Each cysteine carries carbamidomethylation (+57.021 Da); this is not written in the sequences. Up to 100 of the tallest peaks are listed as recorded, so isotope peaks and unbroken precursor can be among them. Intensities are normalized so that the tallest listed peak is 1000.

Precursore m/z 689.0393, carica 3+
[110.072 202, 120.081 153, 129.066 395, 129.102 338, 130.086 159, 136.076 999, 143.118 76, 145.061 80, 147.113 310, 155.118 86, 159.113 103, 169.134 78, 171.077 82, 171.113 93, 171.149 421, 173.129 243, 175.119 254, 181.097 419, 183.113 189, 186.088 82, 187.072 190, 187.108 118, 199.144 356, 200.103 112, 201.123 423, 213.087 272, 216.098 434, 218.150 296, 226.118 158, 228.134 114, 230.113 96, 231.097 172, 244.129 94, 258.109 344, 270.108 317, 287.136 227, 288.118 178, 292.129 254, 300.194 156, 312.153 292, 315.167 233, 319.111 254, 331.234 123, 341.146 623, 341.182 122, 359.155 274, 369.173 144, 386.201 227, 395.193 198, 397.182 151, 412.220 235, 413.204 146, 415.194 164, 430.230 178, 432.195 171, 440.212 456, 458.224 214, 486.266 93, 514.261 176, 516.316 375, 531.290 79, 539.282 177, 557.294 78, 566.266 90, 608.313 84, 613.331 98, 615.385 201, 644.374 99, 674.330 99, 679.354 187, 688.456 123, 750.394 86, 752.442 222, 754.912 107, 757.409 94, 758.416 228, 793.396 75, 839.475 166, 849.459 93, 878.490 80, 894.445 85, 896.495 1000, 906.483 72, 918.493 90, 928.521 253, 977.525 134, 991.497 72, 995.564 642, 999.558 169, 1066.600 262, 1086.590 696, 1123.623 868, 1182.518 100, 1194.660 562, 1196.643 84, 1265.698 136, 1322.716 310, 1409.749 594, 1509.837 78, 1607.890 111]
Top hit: AGETVVVSGAAGAVGSHVGQIAK
Confidence: 99%
Modifications: none
Formula: C88H149N27O30
Monoisotopic mass: 2064.0964 Da
Precursor error: -0.1 ppm
Matched intensity: 63%
Cleavages seen: 20 of 22
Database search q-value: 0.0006
Order not shown by the fragments: A1-G2, G19-Q20
Peak identities: {"110.072": "H immonium", "129.066": "b2", "129.102": "y1-H2O", "130.086": "y1-NH3", "143.118": "internal AV-CO", "145.061": "internal SG", "147.113": "y1", "159.113": "internal VS-CO", "171.113": "internal AV", "171.149": "internal VV-CO", "186.088": "internal GQ", "187.072": "internal GE", "187.108": "internal VS", "199.144": "internal VV", "200.103": "internal GAA", "201.123": "y2-NH3", "213.087": "internal ET-H2O", "216.098": "internal SGA", "218.150": "y2", "226.118": "internal VSG-H2O", "228.134": "internal GAV", "230.113": "a3", "231.097": "internal ET", "244.129": "internal VSG", "258.109": "b3", "270.108": "internal GET-H2O", "287.136": "internal SGAA", "288.118": "internal GET", "300.194": "internal TVV", "315.167": "internal VSGA", "331.234": "y3", "341.146": "b4-H2O", "359.155": "b4", "430.230": "a5", "440.212": "b5-H2O", "458.224": "b5", "516.316": "y5", "539.282": "b6-H2O", "557.294": "b6", "615.385": "y6", "752.442": "y7", "754.912": "y17^2+", "839.475": "y8", "878.490": "y9-H2O", "896.495": "y9", "995.564": "y10", "1066.600": "y11", "1123.623": "y12", "1194.660": "y13", "1265.698": "y14", "1322.716": "y15", "1409.749": "y16", "1607.890": "y18"}

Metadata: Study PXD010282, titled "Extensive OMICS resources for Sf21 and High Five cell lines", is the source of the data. Organisms in this study: Spodoptera frugiperda and Trichoplusia ni. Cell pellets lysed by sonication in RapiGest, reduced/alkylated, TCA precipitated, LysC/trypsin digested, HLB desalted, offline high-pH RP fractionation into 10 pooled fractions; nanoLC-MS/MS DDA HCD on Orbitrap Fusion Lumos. Conditions of this sample: strain: Sf21; material: cells; extract: tryptic peptides, high pH reversed-phase prefractionated; method: MaxQuant Andromeda peak list, HCD FTMS. Proteins were subjected to digestion with trypsin. These are deconvoluted peaks, so an ion of higher charge, the precursor included, can appear at its 1+ m/z.